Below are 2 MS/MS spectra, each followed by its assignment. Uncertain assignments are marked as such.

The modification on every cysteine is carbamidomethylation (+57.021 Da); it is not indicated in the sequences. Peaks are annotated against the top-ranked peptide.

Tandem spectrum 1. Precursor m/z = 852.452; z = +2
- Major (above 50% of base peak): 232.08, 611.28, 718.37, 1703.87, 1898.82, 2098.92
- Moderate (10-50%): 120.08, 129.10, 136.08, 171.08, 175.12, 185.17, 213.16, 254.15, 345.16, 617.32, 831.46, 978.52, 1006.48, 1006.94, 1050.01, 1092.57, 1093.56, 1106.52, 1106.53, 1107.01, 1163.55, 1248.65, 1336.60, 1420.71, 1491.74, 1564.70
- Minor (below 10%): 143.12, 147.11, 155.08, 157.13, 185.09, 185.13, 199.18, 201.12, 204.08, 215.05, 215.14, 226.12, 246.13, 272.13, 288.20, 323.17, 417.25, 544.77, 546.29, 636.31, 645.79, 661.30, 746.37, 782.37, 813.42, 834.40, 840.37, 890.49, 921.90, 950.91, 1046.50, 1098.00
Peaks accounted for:
m/z 120.08: Imm-F
m/z 175.12: y1
m/z 185.17: a2
m/z 213.16: b2
m/z 288.20: y2
m/z 417.25: y3
m/z 546.29: y4
m/z 617.32: y5
m/z 718.37: y6
m/z 746.37: y13²⁺
m/z 831.46: y7
m/z 978.52: y8
m/z 1092.57: y9
m/z 1248.65: y10
m/z 1420.71: y12
m/z 1491.74: y13
Top candidate: VLAGDK[Formyl]NFITAEELR (0.90)
Neutral mass: 1702.889 Da
Order not shown by the fragments: V1-L2, G4-D5

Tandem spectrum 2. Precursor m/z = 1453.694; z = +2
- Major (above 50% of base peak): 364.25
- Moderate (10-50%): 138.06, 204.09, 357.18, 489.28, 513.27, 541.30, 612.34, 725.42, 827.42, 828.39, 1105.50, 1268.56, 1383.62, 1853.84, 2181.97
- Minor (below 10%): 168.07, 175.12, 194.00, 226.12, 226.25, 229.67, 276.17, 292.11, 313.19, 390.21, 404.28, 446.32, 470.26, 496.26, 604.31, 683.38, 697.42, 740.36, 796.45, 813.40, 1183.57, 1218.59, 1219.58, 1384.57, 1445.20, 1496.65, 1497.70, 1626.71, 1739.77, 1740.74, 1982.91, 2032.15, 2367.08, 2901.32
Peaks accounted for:
m/z 175.12: y1
m/z 276.17: y2
m/z 313.19: int(QIA)
m/z 357.18: b3
m/z 390.21: y3
m/z 470.26: b4
m/z 489.28: y4
m/z 541.30: b5
m/z 604.31: y5
m/z 612.34: b6
m/z 697.42: a7
m/z 725.42: b7
m/z 796.45: b8
m/z 828.39: y7
m/z 1183.57: y20²⁺
m/z 1384.57: y11
m/z 1445.20: p-NH3²⁺
m/z 1626.71: y13
m/z 1740.74: y14
m/z 1853.84: y15
m/z 2181.97: y18
Top candidate: VEQIAAIAQELNELDYYDSHN[Deamidated]VNTR (0.20); alternatively VEQIAAIAQELN[Deamidated]ELDYYDSHNVNTR (0.20)
The doubt is over which residue is modified.
Neutral mass: 2905.373 Da

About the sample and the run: organism=Homo sapiens. The enzyme used for digestion was trypsin.